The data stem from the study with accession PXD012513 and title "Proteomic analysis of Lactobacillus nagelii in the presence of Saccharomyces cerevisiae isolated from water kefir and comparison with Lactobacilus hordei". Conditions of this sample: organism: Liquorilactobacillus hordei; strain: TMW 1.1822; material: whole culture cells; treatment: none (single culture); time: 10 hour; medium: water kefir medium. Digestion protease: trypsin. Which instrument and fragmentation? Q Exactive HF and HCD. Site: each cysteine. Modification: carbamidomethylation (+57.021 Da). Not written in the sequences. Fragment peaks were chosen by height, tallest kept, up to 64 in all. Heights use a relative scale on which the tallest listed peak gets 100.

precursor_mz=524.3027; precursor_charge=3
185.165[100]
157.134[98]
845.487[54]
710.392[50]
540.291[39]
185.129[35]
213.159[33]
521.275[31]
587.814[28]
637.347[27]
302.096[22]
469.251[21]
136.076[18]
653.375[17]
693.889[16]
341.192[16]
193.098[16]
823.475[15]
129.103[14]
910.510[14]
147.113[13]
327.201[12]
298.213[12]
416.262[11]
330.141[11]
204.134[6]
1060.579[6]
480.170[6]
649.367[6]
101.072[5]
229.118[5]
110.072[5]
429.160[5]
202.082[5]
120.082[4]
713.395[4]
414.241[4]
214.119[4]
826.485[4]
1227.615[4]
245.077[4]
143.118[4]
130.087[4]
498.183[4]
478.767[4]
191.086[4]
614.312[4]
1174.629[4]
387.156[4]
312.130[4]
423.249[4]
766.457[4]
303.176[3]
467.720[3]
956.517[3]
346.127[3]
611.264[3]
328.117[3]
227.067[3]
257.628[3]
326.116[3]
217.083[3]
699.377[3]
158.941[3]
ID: AILVNSQPVKPNYK (near certain, 99%)
Modified residues: none | Monoisotopic mass: 1569.8879 Da | Source protein: Pseudouridine synthase (BSQ49_03935, A0A3Q8CET2) | Organism: Liquorilactobacillus hordei
Annotated peaks:
185.165[100] [?]
157.134[98] [a2]
845.487[54] [y7]
710.392[50] [?]
540.291[39] [?]
185.129[35] [b2]
213.159[33] [?]
521.275[31] [y4]
587.814[28] [y10²⁺]
637.347[27] [y11²⁺]
302.096[22] [?]
469.251[21] [?]
136.076[18] [immonium Y]
653.375[17] [?]
693.889[16] [y12²⁺]
341.192[16] [?]
193.098[16] [?]
823.475[15] [b8]
129.103[14] [y1-H2O]
910.510[14] [?]
147.113[13] [y1]
327.201[12] [int(LVN)]
298.213[12] [b3]
416.262[11] [?]
330.141[11] [int(NSQ)]
204.134[6] [?]
1060.579[6] [y9]
480.170[6] [?]
649.367[6] [y5]
101.072[5] [immonium Q]
229.118[5] [?]
110.072[5] [?]
429.160[5] [?]
202.082[5] [int(NS)]
120.082[4] [?]
713.395[4] [?]
414.241[4] [?]
214.119[4] [int(VN)]
826.485[4] [?]
1227.615[4] [?]
245.077[4] [?]
143.118[4] [?]
130.087[4] [y1-NH3]
498.183[4] [?]
478.767[4] [y8-NH3²⁺]
191.086[4] [?]
614.312[4] [?]
1174.629[4] [y10]
387.156[4] [?]
312.130[4] [int(NSQ-H2O)]
423.249[4] [y7²⁺]
766.457[4] [?]
303.176[3] [?]
467.720[3] [?]
956.517[3] [y8-NH3]
346.127[3] [?]
611.264[3] [?]
328.117[3] [?]
227.067[3] [?]
257.628[3] [?]
326.116[3] [?]
217.083[3] [?]
699.377[3] [?]
158.941[3] [?]
Another precursor seems to contribute: IVEDTTSIGIAGAHGK, 3+, precursor 523.61. Ions: 204.134 = y2, 213.159 = b2, 341.192 = y3, 469.251 = y5, 540.291 = y6, 653.375 = y7, 710.392 = y8, 910.510 = y10